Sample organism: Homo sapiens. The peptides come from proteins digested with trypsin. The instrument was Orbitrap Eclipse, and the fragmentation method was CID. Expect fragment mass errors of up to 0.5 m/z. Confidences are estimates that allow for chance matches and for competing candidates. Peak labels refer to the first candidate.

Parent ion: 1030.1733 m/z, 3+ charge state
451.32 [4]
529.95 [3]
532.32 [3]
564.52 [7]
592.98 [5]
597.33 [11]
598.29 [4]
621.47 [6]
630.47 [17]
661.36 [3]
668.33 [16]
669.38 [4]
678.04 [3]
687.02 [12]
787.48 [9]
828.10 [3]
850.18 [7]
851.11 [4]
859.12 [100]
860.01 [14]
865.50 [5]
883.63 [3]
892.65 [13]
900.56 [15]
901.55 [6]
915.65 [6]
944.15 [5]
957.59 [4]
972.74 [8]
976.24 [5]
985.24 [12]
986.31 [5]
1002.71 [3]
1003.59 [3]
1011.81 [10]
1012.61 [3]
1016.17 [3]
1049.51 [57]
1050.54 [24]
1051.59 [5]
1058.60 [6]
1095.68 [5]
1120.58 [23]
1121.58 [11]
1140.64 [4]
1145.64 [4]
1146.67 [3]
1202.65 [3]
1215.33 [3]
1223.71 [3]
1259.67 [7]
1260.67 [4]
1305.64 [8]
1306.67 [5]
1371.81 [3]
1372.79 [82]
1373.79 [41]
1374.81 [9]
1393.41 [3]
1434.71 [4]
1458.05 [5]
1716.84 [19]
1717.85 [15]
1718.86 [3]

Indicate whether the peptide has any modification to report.
Yes. On the peptide: a TMTpro tag on the N-terminus.

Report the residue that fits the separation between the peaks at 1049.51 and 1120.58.
The spacing comes out at 71.07. That corresponds to alanine (A), residue mass 71.04.

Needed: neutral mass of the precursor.
3087.498 Da, where the mass equals 3 times (m/z − 1.00728).

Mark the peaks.
y4 at 532.32; b10 2+ at 630.47; y5 at 661.36; b11 2+ at 687.02; b4 at 787.48; b14 2+ at 828.10; y16 2+ at 859.12; y7 at 865.50; b15 2+ at 892.65; b5 at 900.56; b5 M+1 at 901.55; y17 2+ at 915.65; y18 2+ at 944.15; b6 at 957.59; y19 2+ at 972.74; b17 2+ at 985.24; b18-H2O 2+ at 1011.81; y20 2+ at 1016.17; y9 at 1049.51; y9 M+1 at 1050.54; b7 at 1058.60; y10 at 1120.58; y10 M+1 at 1121.58; b8 at 1145.64; b8 M+1 at 1146.67; b9 at 1202.65; b10 at 1259.67; b10 M+1 at 1260.67; y12 at 1305.64; y12 M+1 at 1306.67; b11 at 1372.79; b11 M+1 at 1373.79; b25 2+ at 1393.41; y13 at 1434.71; y16 at 1716.84; y16 M+1 at 1717.85

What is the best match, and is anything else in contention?
(tmtpro)-MFGFLGTSGGLPGQEGQAPSGFEDLER
Estimated confidence: confident

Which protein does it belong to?
Unconventional myosin-VIIa (MYO7A, Q13402), residues 946 to 972.

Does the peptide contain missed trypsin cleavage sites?
There are none.